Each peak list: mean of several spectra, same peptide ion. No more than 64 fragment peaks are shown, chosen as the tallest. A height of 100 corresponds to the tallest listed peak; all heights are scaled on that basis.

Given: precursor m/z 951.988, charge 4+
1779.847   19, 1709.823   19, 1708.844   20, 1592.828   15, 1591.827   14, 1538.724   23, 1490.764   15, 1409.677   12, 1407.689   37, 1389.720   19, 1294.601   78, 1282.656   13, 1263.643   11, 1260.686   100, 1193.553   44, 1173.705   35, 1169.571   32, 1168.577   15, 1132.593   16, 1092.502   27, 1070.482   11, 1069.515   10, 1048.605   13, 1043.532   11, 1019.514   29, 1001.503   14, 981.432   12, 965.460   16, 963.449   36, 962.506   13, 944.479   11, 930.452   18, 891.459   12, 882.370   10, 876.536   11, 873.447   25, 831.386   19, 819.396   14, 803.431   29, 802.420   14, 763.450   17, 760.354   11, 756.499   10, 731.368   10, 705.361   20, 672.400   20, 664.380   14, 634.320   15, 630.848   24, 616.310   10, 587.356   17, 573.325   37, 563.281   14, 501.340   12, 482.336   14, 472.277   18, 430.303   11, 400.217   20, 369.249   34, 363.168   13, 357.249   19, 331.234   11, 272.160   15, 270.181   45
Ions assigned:
- 270.181: b3
- 331.234: y3
- 363.168: int FSQ
- 369.249: b4
- 430.303: y4
- 482.336: b5
- 501.340: y5
- 630.848: y12(2+)
- 756.499: y8
- 1048.605: y10
- 1169.571: b11
- 1260.686: y12
- 1282.656: b12
- 1389.720: y13
- 1490.764: y14
- 1591.827: y15
- 1592.828: y15 M+1
Potential peptides:
- AVVVIDENDN[Deamidated]VIFSQLVDEITTEPDYEAALAVLKA (50%)
- AVVVIDEN[Deamidated]DNVIFSQLVDEITTEPDYEAALAVLKA (40%)
Positional isomers that this scan does not fully resolve.
Protein match: Thiol peroxidase (tpx, P0A862); Protein's organism: Escherichia coli

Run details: Species of origin: Escherichia coli. Fragmentation = HCD.